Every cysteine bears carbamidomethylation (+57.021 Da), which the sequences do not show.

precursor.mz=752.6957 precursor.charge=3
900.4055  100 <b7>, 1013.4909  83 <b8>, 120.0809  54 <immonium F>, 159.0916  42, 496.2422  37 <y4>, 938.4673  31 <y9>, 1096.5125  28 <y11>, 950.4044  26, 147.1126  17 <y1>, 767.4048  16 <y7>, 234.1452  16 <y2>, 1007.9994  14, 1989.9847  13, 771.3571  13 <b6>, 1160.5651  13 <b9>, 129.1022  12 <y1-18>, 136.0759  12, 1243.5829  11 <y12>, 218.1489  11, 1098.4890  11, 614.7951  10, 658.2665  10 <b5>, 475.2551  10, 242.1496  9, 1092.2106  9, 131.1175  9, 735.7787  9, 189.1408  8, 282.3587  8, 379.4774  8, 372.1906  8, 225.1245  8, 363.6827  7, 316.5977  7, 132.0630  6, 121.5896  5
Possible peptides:
1) DERQELELFGTGNTGIN[Deamidated]FSK - 0.90
Mods: deamidation on N17
Molecular formula: C97H150N26O36
Monoisotopic mass: 2255.0706 Da
Explained intensity: 64%
Backbone bonds with an ion: 10 of 19
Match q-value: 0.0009

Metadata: Species in the dataset: Spodoptera frugiperda and Trichoplusia ni. Sample conditions: strain: High Five; material: cells; extract: tryptic peptides, high pH reversed-phase prefractionated; method: MaxQuant Andromeda peak list, HCD FTMS. The digest was prepared with trypsin. The software merged each recognised isotope cluster into one peak at charge 1.